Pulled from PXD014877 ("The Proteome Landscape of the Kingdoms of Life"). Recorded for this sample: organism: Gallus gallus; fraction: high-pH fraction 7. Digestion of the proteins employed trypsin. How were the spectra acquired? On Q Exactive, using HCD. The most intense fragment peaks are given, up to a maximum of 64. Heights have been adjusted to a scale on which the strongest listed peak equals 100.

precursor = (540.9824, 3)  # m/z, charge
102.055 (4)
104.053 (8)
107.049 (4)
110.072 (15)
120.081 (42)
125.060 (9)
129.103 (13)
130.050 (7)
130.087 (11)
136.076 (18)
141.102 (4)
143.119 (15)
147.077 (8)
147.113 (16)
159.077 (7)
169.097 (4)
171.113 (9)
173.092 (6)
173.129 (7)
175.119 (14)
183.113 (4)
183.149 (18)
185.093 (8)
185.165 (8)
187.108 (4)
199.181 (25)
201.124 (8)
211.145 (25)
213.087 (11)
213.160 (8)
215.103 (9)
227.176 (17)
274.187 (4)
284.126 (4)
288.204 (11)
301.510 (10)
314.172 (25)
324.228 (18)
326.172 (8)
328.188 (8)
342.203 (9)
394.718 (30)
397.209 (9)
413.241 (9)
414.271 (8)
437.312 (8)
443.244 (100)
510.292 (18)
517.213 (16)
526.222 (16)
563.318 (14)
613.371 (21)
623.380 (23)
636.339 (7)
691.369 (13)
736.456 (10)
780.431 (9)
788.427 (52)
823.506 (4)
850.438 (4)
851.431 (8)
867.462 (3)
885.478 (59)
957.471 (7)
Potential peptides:
1. IIADPLLPPQSSTLR	almost certain, 99%
Error: +0.4 ppm
Intensity explained: 55%
From protein: Transcription termination factor 3, mitochondrial (MTERF3, Q5ZJC8)
Protein positions: 121-135
Taxon: Gallus gallus
Peak identities:
mz,ion
175.119,y1
288.204,y2
563.318,y5
691.369,y6
788.427,y7
394.718,y7++
885.478,y8
443.244,y8++
227.176,b2
413.241,b4
510.292,b5
623.380,b6
736.456,b7
867.462,y8-H2O
199.181,a2
183.149,int PL-CO
185.093,int DP-CO
211.145,int PL
213.087,int DP
284.126,int ADP
324.228,int PLL
326.172,int DPL
397.209,int IADP